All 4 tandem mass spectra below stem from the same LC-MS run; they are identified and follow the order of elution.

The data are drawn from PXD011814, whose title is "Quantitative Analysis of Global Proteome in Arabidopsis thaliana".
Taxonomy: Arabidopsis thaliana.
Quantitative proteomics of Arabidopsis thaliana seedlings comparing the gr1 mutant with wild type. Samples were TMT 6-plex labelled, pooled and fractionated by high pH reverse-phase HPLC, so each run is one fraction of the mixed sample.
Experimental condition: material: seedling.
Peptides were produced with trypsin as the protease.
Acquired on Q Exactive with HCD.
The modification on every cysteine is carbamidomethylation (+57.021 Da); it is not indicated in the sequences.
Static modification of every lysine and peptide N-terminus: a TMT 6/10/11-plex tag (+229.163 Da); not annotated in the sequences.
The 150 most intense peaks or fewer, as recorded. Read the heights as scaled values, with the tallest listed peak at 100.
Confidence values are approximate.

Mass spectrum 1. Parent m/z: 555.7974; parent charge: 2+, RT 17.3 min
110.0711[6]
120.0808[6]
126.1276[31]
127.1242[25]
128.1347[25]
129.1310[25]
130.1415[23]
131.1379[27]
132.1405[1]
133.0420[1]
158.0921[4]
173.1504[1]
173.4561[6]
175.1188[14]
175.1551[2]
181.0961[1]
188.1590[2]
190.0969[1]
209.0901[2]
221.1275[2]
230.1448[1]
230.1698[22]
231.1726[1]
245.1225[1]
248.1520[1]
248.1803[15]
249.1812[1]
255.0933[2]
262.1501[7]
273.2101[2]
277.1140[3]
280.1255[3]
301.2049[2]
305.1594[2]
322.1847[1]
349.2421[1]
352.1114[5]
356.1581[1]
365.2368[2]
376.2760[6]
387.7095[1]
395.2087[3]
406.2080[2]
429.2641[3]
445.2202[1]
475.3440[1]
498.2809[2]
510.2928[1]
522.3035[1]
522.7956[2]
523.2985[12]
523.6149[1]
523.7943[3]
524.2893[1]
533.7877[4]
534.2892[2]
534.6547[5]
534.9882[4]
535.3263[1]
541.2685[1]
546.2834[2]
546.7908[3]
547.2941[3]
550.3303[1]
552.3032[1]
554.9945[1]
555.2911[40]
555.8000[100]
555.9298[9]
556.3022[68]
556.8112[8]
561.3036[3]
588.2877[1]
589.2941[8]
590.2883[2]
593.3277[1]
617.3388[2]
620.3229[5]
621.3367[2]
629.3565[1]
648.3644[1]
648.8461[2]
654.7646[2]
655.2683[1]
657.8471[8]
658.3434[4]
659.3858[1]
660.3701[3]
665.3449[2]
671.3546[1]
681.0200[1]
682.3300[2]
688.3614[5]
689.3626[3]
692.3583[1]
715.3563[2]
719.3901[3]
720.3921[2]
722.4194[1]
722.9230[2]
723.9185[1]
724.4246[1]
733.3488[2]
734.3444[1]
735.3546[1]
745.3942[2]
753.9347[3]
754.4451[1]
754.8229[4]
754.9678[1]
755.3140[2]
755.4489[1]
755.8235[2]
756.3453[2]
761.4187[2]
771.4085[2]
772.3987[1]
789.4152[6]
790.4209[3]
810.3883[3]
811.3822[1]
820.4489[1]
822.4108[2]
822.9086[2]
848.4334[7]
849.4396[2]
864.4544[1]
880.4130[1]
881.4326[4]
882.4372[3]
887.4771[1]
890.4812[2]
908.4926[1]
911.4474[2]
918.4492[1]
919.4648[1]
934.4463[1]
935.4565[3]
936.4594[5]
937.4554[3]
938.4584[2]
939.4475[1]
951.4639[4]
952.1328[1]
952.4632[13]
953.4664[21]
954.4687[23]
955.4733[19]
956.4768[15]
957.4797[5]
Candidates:
- AQCVTFR	near certain, 99%
Modifications: only the fixed ones; Formula: C45[13C]4H80N13[15N]O13S; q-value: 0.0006; Neutral mass: 1109.580 Da
Peak annotations: 555.80: p++; 556.30: p++ isotope; 126.13: tag reporter; 131.14: tag reporter; 127.12: tag reporter; 129.13: tag reporter; 128.13: tag reporter; 130.14: tag reporter; 230.17: tag ion; 175.12: y1; 589.29: b3; 120.08: imm(F); 789.42: b5; 688.36: b4; 158.09: y1-NH3; 429.26: b2; 689.36: b4 isotope; 561.30: a3; 660.37: a4; 790.42: b5 isotope; 810.39: y6; 547.29: p-H2O++ isotope; 546.79: p-H2O++; 273.21: a1; 301.20: b1; 305.16: y2-NH3; 771.41: b5-H2O; 406.21: y3-NH3; 682.33: y5; 761.42: a5; 322.18: y2; 522.30: y4; 919.46: b6-NH3; 133.04: imm(C(cam)); 132.14: tag reporter isotope; 231.17: tag ion isotope

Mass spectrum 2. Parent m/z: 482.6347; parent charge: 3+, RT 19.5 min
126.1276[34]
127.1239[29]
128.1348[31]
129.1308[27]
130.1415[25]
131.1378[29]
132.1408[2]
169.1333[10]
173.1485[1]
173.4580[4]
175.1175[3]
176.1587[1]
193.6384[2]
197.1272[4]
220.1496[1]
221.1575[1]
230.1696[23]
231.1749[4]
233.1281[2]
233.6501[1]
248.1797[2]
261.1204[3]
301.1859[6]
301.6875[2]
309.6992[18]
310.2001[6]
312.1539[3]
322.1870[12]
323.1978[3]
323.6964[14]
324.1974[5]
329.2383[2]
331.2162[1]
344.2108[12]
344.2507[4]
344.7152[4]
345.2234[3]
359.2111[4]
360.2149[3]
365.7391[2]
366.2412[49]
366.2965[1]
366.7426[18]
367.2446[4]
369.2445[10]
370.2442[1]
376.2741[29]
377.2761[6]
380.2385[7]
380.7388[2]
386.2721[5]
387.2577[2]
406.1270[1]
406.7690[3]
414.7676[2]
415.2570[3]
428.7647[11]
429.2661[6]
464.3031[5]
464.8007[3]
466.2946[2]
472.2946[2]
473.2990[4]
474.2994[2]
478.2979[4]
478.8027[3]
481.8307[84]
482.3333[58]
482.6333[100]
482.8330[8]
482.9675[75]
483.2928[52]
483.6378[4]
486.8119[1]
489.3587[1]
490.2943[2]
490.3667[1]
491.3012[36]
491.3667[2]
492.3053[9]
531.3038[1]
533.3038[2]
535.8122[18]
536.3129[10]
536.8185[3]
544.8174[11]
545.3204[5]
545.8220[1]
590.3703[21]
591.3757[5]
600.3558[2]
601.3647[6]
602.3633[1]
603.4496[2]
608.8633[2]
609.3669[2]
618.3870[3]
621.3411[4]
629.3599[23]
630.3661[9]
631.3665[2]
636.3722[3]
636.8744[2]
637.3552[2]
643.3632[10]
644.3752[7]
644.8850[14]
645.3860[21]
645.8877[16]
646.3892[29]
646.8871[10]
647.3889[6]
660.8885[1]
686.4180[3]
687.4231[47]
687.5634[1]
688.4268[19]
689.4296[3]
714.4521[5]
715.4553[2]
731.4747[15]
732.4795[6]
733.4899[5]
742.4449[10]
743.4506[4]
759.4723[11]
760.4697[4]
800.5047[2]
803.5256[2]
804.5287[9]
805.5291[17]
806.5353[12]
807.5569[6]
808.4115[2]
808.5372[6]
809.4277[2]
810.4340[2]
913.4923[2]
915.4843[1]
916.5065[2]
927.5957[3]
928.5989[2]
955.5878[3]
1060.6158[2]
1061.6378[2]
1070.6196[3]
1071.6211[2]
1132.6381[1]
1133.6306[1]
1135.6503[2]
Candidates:
- RPYIPVDK	near certain, 99%
Modifications: only the fixed ones; Formula: C62[13C]8H114N14[15N]2O16; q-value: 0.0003; Neutral mass: 1444.882 Da
Peak annotations: 482.63: p+++; 482.97: p+++ isotope; 687.42: y4; 491.30: y2; 126.13: tag reporter; 128.13: tag reporter; 376.27: y1; 127.12: tag reporter; 646.39: b3; 131.14: tag reporter; 129.13: tag reporter; 130.14: tag reporter; 629.36: b3-NH3; 230.17: tag ion; 590.37: y3; 688.43: y4 isotope; 535.81: b7++; 731.47: a4; 323.70: b3++; 344.21: y4++; 428.76: b5++; 759.47: b4; 169.13: int. PV-CO; 742.44: b4-NH3; 536.31: b7++ isotope; 630.37: b3-NH3 isotope; 492.31: y2 isotope; 380.24: b4++; 647.39: b3 isotope; 429.27: b5++ isotope; 732.48: a4 isotope; 377.28: y1 isotope; 386.27: b1; 591.38: y3 isotope; 324.20: b3++ isotope; 743.45: b4-NH3 isotope; 760.47: b4 isotope; 231.17: tag ion isotope; 478.30: b6++; 344.72: y4++ isotope; 197.13: int. PV; 1070.62: b7; 689.43: y4 2nd isotope; 618.39: a3; 955.59: b6; 261.12: int. PY; 536.82: b7++ 2nd isotope; 312.15: int. PVD; 927.60: a6; 478.80: b6++ isotope; 1060.62: y7; 466.29: b2-NH3; 132.14: tag reporter isotope; 928.60: a6 isotope; 800.50: y5; 193.64: b1++; 380.74: b4++ isotope; 233.13: int. PY-CO; 631.37: b3-NH3 2nd isotope; 1071.62: b7 isotope; 233.65: b2-NH3++

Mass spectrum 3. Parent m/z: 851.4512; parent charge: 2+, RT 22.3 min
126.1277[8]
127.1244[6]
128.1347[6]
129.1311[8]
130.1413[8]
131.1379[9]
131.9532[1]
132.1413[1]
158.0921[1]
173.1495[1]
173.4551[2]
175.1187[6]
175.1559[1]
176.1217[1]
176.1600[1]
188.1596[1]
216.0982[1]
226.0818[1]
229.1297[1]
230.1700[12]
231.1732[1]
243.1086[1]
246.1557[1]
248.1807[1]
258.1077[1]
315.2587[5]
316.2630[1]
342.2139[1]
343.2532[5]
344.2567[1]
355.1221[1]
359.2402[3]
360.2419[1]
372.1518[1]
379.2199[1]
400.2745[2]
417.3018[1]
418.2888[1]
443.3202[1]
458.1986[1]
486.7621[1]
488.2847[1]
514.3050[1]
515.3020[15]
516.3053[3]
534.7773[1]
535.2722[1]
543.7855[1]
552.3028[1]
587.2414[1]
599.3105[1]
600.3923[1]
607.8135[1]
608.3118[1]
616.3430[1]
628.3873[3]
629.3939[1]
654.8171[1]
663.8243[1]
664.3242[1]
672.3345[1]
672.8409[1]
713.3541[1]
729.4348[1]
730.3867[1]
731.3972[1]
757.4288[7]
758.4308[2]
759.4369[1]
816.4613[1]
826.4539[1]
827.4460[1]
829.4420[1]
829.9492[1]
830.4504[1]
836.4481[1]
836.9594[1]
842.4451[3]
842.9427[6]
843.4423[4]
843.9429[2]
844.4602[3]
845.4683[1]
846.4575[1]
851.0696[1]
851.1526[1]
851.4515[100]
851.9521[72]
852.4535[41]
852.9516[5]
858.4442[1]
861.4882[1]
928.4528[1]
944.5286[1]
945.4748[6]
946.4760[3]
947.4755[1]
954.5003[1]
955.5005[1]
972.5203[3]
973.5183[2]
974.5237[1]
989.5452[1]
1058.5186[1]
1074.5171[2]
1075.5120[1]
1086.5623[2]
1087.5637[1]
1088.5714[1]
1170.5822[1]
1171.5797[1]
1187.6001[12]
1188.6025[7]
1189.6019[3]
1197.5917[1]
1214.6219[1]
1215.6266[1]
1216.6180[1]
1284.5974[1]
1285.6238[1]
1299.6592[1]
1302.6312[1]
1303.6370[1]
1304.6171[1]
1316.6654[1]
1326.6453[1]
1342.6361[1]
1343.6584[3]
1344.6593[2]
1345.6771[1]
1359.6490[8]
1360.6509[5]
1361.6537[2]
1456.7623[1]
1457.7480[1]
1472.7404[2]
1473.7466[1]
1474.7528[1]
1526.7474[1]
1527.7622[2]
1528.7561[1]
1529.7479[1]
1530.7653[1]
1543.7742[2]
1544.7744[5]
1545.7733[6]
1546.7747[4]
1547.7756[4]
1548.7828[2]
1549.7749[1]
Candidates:
- IGDLESQNQELAR	near certain, 99%
Modifications: only the fixed ones; Formula: C68[13C]4H121N20[15N]O26; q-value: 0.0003; Neutral mass: 1700.888 Da
Peak annotations: 851.45: p++; 851.95: p++ isotope; 852.45: p++ 2nd isotope; 515.30: b3; 1187.60: y10; 230.17: tag ion; 131.14: tag reporter; 129.13: tag reporter; 130.14: tag reporter; 1359.65: y12; 126.13: tag reporter; 757.43: b5; 1188.60: y10 isotope; 128.13: tag reporter; 127.12: tag reporter; 842.94: p-NH3++; 945.47: y8; 175.12: y1; 315.26: a1; 1360.65: y12 isotope; 343.25: b1; 852.95: p++ 3rd isotope; 843.44: p-NH3++ isotope; 359.24: y3; 516.31: b3 isotope; 842.45: p-H2O++; 972.52: b7; 946.48: y8 isotope; 844.46: b6; 1343.66: b10; 628.39: b4; 1189.60: y10 2nd isotope; 1074.52: y9; 758.43: b5 isotope; 1086.56: b8; 1361.65: y12 2nd isotope; 1344.66: b10 isotope; 400.27: b2; 843.94: p-NH3++ 2nd isotope; 973.52: b7 isotope; 1302.63: y11; 1087.56: b8 isotope; 730.39: y6; 246.16: y2; 229.13: y2-NH3; 729.43: a5; 1075.51: y9 isotope; 1214.62: b9; 488.28: y4; 243.11: int. QN; 158.09: y1-NH3; 713.35: y6-NH3; 231.17: tag ion isotope; 616.34: y5; 1303.64: y11 isotope; 858.44: y7; 629.39: b4 isotope; 947.48: y8 2nd isotope; 826.45: b6-H2O; 845.47: b6 isotope; 316.26: a1 isotope; 954.50: b7-H2O; 344.26: b1 isotope; 342.21: y3-NH3; 372.15: int. NQE; 1215.63: b9 isotope; 216.10: int. SQ; 1170.58: y10-NH3; 1326.65: b10-NH3; 360.24: y3 isotope; 1088.57: b8 2nd isotope; 1197.59: b9-NH3; 599.31: y5-NH3; 944.53: a7; 928.45: y8-NH3; 955.50: b7-H2O isotope; 816.46: a6; 759.44: b5 2nd isotope; 176.12: y1 isotope; 458.20: int. SQNQ; 132.14: tag reporter isotope; 1171.58: y10-NH3 isotope; 974.52: b7 2nd isotope; 600.39: a4; 258.11: int. QE

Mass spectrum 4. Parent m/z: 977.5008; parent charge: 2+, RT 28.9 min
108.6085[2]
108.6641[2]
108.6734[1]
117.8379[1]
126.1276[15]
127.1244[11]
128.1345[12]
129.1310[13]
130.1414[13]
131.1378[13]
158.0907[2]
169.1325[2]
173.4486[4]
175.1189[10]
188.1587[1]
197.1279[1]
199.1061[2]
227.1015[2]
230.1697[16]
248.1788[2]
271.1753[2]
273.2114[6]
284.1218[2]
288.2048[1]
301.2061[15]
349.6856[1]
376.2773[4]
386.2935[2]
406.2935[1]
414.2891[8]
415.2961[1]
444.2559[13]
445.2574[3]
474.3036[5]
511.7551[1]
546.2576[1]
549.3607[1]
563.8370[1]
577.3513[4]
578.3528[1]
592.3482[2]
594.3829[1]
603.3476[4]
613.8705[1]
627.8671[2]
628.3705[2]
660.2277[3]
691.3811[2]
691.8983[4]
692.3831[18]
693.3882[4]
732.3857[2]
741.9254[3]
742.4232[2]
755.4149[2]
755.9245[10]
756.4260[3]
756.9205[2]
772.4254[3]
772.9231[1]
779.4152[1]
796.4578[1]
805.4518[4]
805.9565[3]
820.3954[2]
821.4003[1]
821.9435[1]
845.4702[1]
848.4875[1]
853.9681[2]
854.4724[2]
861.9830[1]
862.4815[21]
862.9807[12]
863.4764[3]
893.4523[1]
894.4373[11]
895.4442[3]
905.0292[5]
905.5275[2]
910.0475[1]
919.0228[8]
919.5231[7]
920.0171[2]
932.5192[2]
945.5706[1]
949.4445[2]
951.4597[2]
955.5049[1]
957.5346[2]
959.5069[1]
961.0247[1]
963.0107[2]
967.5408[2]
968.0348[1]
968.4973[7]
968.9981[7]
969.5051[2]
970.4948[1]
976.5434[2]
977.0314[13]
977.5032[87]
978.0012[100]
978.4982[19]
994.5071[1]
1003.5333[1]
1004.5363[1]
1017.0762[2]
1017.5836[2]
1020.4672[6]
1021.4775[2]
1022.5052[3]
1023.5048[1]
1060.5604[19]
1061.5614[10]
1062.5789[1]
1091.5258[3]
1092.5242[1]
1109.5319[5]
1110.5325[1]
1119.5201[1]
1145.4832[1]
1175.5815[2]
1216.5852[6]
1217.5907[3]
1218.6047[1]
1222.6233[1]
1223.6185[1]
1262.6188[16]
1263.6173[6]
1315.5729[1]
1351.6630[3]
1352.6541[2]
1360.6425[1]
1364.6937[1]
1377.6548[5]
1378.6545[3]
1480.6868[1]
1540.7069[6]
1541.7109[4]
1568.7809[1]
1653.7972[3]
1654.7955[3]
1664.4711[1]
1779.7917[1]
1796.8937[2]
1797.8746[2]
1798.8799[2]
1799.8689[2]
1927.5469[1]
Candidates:
- ALYDSDGASIEESVLR	near certain, 99%
Modifications: only the fixed ones; Formula: C81[13C]4H137N20[15N]O31; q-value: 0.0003; Neutral mass: 1952.987 Da
Peak annotations: 978.00: p++ isotope; 977.50: p++; 1060.56: y10; 978.50: p++ 2nd isotope; 692.38: b4; 1262.62: y12; 230.17: tag ion; 301.21: b1; 126.13: tag reporter; 129.13: tag reporter; 130.14: tag reporter; 131.14: tag reporter; 128.13: tag reporter; 127.12: tag reporter; 894.44: b6; 175.12: y1; 1061.56: y10 isotope; 414.29: b2; 969.00: p-H2O++ isotope; 968.50: p-H2O++; 1263.62: y12 isotope; 273.21: a1; 1540.71: y14; 1109.53: b9; 474.30: y4; 1377.65: y13; 577.35: b3; 693.39: b4 isotope; 603.35: y5; 1541.71: y14 isotope; 895.44: b6 isotope; 1022.51: b8; 1653.80: y15; 1378.65: y13 isotope; 1091.53: b9-H2O; 1654.80: y15 isotope; 1351.66: b11; 951.46: b7; 386.29: a2; 932.52: y8; 271.18: y2-NH3; 969.51: p-H2O++ 2nd isotope; 1175.58: y11; 732.39: y6; 158.09: y1-NH3; 1222.62: b10; 845.47: y7; 1360.64: y13-NH3; 1023.50: b8 isotope; 994.51: a8; 1480.69: b12; 1223.62: b10 isotope; 1003.53: y9; 1110.53: b9 isotope; 1092.52: b9-H2O isotope; 549.36: a3; 578.35: b3 isotope; 288.20: y2; 779.42: b5; 415.30: b2 isotope; 1004.54: y9 isotope